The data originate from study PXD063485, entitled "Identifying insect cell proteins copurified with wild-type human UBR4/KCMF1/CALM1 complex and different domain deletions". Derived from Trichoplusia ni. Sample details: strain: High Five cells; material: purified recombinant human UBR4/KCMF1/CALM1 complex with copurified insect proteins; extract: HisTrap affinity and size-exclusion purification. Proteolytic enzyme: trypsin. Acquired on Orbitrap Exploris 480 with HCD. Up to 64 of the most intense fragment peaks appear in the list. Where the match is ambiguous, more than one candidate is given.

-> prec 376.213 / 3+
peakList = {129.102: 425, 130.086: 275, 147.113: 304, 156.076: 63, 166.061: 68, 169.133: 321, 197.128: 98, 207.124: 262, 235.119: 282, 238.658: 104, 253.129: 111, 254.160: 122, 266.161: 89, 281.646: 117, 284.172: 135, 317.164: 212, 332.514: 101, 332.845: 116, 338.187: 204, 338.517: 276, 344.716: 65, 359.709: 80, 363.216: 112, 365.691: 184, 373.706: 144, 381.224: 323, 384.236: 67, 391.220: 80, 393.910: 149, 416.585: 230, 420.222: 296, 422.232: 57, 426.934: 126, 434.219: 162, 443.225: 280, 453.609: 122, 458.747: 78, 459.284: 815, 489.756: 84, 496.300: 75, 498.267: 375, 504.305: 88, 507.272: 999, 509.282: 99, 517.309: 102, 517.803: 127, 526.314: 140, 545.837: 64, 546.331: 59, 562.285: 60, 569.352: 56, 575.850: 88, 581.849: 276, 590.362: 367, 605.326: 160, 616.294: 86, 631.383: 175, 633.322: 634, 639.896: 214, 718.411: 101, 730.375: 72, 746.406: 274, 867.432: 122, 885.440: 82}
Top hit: LPRHNGAPHK (0.99)
PTMs: none | Theoretical neutral mass: 1125.6156 Da | Matched intensity: 40% | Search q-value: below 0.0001 | Protein: Cyclin-T-like (LOC113504303, A0A7E5WQB7) | Location: 782-791 | Species: Trichoplusia ni | Measured neutral mass: 1125.617 Da | Order not fixed by the main ion series: R3-H4
Interpreted peaks: {"y9 2+": 507.272, "internal-PRHNGA": 633.322, "y1-H2O": 129.102, "y3": 381.224, "y1": 147.113, "y9 3+": 338.517, "y1-NH3": 130.086, "b7": 746.406, "b6 2+": 338.187, "b7 2+": 373.706, "y2": 284.172, "y3-H2O": 363.216, "a7": 718.411, "y5": 509.282, "y2-H2O": 266.161, "b4": 504.305, "internal-PRH": 391.220, "y8 2+": 458.747, "internal-PRHNG": 562.285, "b8 2+": 422.232}